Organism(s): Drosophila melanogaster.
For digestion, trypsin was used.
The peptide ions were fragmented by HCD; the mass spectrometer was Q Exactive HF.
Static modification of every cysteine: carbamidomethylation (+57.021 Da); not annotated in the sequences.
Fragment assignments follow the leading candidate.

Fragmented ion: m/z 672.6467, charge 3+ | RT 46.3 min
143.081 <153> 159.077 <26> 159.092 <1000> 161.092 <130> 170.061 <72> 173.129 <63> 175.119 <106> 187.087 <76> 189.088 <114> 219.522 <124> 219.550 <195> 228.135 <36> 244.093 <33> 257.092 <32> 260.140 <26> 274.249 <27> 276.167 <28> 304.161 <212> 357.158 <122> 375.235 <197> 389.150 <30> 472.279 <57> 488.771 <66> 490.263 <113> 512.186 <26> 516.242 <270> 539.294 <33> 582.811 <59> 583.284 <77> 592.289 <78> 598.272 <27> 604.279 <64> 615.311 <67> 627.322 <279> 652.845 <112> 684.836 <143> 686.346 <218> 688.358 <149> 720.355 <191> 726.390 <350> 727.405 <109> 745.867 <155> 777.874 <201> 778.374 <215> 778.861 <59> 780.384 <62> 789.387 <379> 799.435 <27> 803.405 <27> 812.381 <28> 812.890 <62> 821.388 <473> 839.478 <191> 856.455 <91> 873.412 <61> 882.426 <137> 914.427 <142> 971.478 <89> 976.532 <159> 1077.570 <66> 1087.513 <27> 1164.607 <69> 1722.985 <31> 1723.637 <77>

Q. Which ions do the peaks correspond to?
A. 175.119 y1+ +R, 276.167 y2+ +T, 375.235 y3+ +V, 490.263 y4+ +D, 627.322 y5+ +H, 726.390 y6+ +V, 839.478 y7+ +I, 976.532 y8+ +H, 488.771 y8++, 1077.570 y9+ +T, 539.294 y9++, 1164.607 y10+ +S, 582.811 y10++, 684.836 y12++ +GM[Oxidation], 720.355 y13++ +A, 777.874 y14++ +D, 821.388 y15++ +S, 914.427 y16++ +W, 189.088 b2+ +ST, 688.358 y13-CH4SO++, 745.867 y14-CH4SO++, 789.387 y15-CH4SO++, 812.381 y15-H2O++, 882.426 y16-CH4SO++, 357.158 b3-H2O+, 161.092 a2+, 244.093 DAG internal, 159.092 imm W, 778.374 y14++ isotope

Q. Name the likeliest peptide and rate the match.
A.
#1 STWSDAGM[Oxidation]STHIVHDVTR - confident, 99%
Likely interfering peptide: INM[Oxidation]DGIAVPDER/2 at m/z 673.32, with 228.135 b2+, 304.161 y2+, 516.242 y4+, 615.311 y5+, 686.346 y6+, 799.435 y7+, 856.455 y8+, 971.478 y9+